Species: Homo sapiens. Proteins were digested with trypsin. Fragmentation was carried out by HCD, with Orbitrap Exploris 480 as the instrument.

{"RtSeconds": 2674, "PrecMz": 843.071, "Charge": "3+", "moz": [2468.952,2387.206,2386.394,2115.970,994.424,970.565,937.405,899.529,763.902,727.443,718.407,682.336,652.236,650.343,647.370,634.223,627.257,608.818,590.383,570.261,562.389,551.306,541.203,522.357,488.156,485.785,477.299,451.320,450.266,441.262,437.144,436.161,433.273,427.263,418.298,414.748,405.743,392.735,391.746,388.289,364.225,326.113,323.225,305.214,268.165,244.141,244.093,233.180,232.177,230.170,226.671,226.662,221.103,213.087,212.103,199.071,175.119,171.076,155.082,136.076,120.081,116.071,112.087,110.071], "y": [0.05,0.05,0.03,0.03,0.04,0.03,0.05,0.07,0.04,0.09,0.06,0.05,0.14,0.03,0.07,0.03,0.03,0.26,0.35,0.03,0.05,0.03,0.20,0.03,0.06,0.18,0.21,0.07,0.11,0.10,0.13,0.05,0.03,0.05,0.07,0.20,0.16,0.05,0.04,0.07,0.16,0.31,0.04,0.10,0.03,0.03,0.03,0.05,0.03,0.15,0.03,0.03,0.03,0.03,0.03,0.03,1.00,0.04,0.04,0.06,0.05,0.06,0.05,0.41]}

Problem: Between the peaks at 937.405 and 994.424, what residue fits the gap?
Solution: Spacing 57.019 -> glycine (G), residue mass 57.021.

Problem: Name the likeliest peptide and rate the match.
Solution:
1. (tmtpro)-TAIHTAAMDM(ox)LGGPGIESQC(triox)R | highly likely, 90%

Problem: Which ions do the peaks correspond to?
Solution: y1+ 175.119, immonium H 110.071, b3+ 590.383, y2+ 326.113, b9++ 608.818, b2+ 477.299, b5++ 414.748, y4+ 541.203, b7++ 485.785, b5-H2O++ 405.743, b4++ 364.225, y5-H2O+ 652.236, y3-NH3+ 437.144, b6++ 450.266, b6-H2O++ 441.262, cleaved tag 305.214, b4+ 727.443, b6+ 899.529, y3-H2O+ 436.161, y8+ 937.405, a3+ 562.389, b10++ 682.336, immonium R-NH3 112.087, internal-GP 155.082, y9+ 994.424, internal-GGP 212.103, b8++ 551.306, internal-PGI 268.165, b7+ 970.565

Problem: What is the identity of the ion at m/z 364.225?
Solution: m/z 364.225 is b4++: the first 4 residues (TAIH), charge 2+.

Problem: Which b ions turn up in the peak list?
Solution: b2, b3, b4, b5, b6, b7, b8, b9 and b10.

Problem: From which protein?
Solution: Hydroxysteroid dehydrogenase-like protein 2 (HSDL2, Q6YN16), residues 199 to 219.

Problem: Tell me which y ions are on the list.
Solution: y1, y2, y4, y8 and y9.